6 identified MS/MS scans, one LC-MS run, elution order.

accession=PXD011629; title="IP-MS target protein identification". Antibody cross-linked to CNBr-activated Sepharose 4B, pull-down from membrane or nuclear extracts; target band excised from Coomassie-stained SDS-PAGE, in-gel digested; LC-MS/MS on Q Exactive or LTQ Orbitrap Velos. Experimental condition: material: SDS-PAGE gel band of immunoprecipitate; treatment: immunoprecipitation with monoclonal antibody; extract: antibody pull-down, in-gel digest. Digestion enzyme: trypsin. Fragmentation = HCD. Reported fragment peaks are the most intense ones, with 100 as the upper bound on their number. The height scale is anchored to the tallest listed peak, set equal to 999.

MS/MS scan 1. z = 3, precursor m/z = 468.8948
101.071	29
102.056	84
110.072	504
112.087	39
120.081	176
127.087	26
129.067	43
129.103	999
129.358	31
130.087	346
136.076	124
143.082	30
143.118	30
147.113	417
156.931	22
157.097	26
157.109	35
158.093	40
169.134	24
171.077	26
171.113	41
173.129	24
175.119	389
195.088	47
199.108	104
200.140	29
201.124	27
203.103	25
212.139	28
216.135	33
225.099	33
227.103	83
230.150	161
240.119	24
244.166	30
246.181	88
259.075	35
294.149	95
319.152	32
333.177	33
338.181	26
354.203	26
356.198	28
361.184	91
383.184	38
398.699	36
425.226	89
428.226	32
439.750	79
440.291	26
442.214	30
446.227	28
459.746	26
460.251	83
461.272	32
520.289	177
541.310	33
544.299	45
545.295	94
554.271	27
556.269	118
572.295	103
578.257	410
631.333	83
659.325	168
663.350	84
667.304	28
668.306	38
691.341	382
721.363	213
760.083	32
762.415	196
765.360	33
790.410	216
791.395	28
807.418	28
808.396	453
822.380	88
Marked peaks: 147.113 = y1, 294.149 = y2, 425.226 = b4, 572.295 = b5, 659.325 = b6, 398.699 = b7(2+), 442.214 = b8(2+), 556.269 = b10(2+), 129.103 = y1-18, 130.087 = y1-17, 230.150 = y2-64, 545.295 = y5-64, 544.299 = a5, 631.333 = a6, 338.181 = HSL internal, 110.072 = H immonium, 112.087 = R-17 immonium, 120.081 = F immonium
Top hit: RPGNFSHSLDM(ox)K
Confidence: 99%
Share of listed intensity explained: 43%

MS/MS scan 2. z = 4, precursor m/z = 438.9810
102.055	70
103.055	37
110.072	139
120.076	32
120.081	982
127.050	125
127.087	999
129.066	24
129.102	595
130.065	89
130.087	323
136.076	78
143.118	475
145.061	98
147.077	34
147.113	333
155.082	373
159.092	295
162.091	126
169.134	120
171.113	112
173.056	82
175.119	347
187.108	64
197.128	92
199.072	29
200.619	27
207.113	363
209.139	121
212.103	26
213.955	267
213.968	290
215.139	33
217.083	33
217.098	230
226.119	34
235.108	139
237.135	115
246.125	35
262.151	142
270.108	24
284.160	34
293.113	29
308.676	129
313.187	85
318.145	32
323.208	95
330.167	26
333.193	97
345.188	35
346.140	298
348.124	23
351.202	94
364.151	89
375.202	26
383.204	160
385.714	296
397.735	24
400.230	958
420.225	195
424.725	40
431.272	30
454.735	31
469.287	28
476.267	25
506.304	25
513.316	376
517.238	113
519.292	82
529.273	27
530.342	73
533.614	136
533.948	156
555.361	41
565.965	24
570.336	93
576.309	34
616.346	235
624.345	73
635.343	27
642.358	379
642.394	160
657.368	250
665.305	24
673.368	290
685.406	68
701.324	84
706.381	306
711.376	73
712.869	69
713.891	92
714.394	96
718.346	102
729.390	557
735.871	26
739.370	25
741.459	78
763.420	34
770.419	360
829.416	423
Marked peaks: 147.113 = y1, 333.193 = y2, 420.225 = y3, 519.292 = y4, 616.346 = y5, 308.676 = y5(2+), 673.368 = y6, 770.419 = y7, 385.714 = y7(2+), 713.891 = y13(2+), 476.267 = y13(3+), 533.614 = y15(3+), 565.965 = y16(3+), 424.725 = y16(4+), 155.082 = b2, 212.103 = b3, 129.102 = y1-18, 130.087 = y1-17, 127.087 = a2, 270.108 = PGD internal, 284.160 = PVS internal, 313.187 = PSK internal, 345.188 = STR internal, 351.202 = PGPV internal, 469.287 = RPSK internal, 159.092 = W immonium, 533.948 = y15(3+)+i, 714.394 = y13(2+)+i
Top hit: GPGDSTRPSKPGPVSWK
Confidence: 99%
Share of listed intensity explained: 35%

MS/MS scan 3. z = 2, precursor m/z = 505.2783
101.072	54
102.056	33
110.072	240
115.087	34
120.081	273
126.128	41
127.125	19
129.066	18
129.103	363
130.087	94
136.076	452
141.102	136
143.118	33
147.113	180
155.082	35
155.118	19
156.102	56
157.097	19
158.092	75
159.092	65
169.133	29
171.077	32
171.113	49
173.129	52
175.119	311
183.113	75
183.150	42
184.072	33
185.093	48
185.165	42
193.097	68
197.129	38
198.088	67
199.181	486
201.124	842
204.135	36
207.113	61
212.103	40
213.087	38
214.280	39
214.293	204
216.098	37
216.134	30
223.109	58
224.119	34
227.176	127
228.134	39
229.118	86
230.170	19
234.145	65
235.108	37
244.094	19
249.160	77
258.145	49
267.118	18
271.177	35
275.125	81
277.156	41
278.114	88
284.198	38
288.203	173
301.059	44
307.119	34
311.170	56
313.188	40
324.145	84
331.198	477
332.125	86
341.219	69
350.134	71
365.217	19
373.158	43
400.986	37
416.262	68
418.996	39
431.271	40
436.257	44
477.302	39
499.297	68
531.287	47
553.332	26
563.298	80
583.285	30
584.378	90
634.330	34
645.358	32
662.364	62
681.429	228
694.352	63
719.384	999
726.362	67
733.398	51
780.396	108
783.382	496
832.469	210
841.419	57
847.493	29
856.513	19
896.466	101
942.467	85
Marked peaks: 175.119 = y1, 288.203 = y2, 416.262 = y3, 563.298 = y4, 726.362 = y5, 783.382 = y6, 896.466 = y7, 227.176 = b2, 284.198 = b3, 158.092 = y1-17, 271.177 = y2-17, 499.297 = y4-64, 662.364 = y5-64, 719.384 = y6-64, 832.469 = y7-64, 199.181 = a2, 101.072 = Q immonium, 136.076 = Y immonium
Top hit: ILGYM(ox)QLR
Confidence: 99%
Share of listed intensity explained: 38%

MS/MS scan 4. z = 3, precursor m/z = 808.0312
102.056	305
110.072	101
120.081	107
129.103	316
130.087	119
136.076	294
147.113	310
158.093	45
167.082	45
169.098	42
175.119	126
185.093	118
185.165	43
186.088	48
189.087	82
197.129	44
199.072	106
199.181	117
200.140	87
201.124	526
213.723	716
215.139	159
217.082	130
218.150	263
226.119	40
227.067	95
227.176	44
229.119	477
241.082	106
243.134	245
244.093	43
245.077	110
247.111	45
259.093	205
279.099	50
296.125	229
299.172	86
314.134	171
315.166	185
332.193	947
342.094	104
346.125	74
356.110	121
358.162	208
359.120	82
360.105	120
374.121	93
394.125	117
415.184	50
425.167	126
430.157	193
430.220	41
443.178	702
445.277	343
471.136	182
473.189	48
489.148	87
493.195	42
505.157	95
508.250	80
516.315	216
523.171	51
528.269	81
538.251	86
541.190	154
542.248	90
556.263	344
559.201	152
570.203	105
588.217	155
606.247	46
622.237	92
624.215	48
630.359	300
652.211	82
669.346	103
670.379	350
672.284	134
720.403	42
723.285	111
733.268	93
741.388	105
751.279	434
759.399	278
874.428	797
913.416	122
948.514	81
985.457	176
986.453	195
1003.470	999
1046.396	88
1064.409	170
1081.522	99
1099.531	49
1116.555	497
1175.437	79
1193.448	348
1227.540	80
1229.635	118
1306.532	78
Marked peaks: 147.113 = y1, 218.150 = y2, 332.193 = y3, 445.277 = y4, 516.315 = y5, 630.359 = y6, 759.399 = y7, 874.428 = y8, 1003.470 = y9, 1116.555 = y10, 1229.635 = y11, 229.119 = b2, 358.162 = b3, 473.189 = b4, 588.217 = b5, 751.279 = b6, 1064.409 = b9, 1193.448 = b10, 1306.532 = b11, 129.103 = y1-18, 130.087 = y1-17, 200.140 = y2-18, 315.166 = y3-17, 741.388 = y7-18, 985.457 = y9-18, 986.453 = y9-17, 1099.531 = y10-17, 570.203 = b5-18, 733.268 = b6-18, 1046.396 = b9-18, 1175.437 = b10-18, 201.124 = a2, 723.285 = a6, 158.093 = NA-28 internal, 167.082 = PS-18 internal, 185.093 = PS internal, 186.088 = NA internal, 189.087 = SE-28 internal, 199.072 = SE-18 internal, 199.181 = LL-28 internal, 215.139 = EL-28 internal, 217.082 = SE internal, 227.067 = ED-18 internal, 227.176 = LL internal, 241.082 = EE-18 internal, 243.134 = EL internal, 244.093 = EN internal, 245.077 = ED internal, 259.093 = EE internal, 279.099 = DY internal, 296.125 = PSE-18 internal, 299.172 = NAI internal, 314.134 = PSE internal, 342.094 = EDD-18 internal, 346.125 = SEE internal, 356.110 = EED-18 internal, 359.120 = DEN internal, 360.105 = EDD internal, 374.121 = EED internal, 394.125 = DDY internal, 430.157 = DENA internal, 443.178 = PSEE internal, 489.148 = EEDD internal, 523.171 = EDDY internal, 556.263 = PSEEL internal, 669.346 = PSEELL internal, 102.056 = E immonium, 136.076 = Y immonium
Top hit: VEEDDYPSEELLEDENAINAK
Confidence: 99%
Share of listed intensity explained: 80%

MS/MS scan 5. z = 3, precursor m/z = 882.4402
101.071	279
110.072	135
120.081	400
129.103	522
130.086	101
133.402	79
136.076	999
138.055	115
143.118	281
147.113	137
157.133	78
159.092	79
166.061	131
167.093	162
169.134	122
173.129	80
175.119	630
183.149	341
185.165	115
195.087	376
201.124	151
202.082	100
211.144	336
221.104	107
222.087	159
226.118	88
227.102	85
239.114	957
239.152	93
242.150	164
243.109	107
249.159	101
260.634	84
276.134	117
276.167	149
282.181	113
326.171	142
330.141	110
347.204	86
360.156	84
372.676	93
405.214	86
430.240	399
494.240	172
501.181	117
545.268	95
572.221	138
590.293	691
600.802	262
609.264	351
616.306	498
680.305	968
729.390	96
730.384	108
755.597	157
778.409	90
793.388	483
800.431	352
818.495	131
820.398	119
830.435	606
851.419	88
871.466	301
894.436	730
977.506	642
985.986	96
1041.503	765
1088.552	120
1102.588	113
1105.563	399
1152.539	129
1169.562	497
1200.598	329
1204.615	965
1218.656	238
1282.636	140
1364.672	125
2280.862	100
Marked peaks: 175.119 = y1, 276.167 = y2, 347.204 = y3, 494.240 = y4, 609.264 = y5, 680.305 = y6, 793.388 = y7, 894.436 = y8, 1041.503 = y9, 1169.562 = y10, 1282.636 = y11, 590.293 = b5, 800.431 = b7, 871.466 = b8, 1200.598 = b11, 600.802 = b11(2+), 430.240 = y4-64, 545.268 = y5-64, 616.306 = y6-64, 729.390 = y7-64, 830.435 = y8-64, 977.506 = y9-64, 1105.563 = y10-64, 1152.539 = y10-17, 1218.656 = y11-64, 239.152 = b2-18, 120.081 = b2-18(2+), 183.149 = PL-28 internal, 202.082 = SN internal, 211.144 = PL internal, 227.102 = EP internal, 242.150 = LQ internal, 243.109 = NQ internal, 276.134 = QF internal, 282.181 = PLA internal, 330.141 = SNQ internal, 405.214 = QYL internal, 101.071 = Q immonium, 136.076 = Y immonium
Top hit: KQFGEPLASNQYLQFTLADM(ox)ATR
Confidence: 99%
Share of listed intensity explained: 66%

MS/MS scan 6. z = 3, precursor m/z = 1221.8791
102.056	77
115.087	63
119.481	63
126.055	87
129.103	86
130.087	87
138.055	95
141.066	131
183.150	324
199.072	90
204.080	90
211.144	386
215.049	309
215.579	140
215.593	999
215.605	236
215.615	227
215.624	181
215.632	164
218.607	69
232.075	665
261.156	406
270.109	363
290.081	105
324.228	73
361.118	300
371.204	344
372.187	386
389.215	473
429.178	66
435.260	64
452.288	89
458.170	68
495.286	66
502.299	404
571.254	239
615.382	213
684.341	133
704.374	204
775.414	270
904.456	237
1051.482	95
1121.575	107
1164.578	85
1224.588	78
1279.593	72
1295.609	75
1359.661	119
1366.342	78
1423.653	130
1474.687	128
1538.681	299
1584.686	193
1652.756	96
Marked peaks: 261.156 = y2, 389.215 = y3, 502.299 = y4, 615.382 = y5, 775.414 = y6, 904.456 = y7, 1051.482 = y8, 1164.578 = y9, 1279.593 = y10, 1423.653 = y12, 1538.681 = y13, 232.075 = b2, 361.118 = b3, 458.170 = b4, 571.254 = b5, 684.341 = b6, 1584.686 = b13, 129.103 = y1-18, 130.087 = y1-17, 371.204 = y3-18, 372.187 = y3-17, 1359.661 = y12-64, 1474.687 = y13-64, 204.080 = a2, 183.150 = PI-28 internal, 211.144 = PI internal, 290.081 = C(cam)E internal, 324.228 = PII internal, 452.288 = PIIQ internal, 102.056 = E immonium
Top hit: AC(cam)EPIIQNFC(cam)HDVADNQIDSGDLM(ox)EC(cam)LIQNK
Confidence: 99%
Share of listed intensity explained: 62%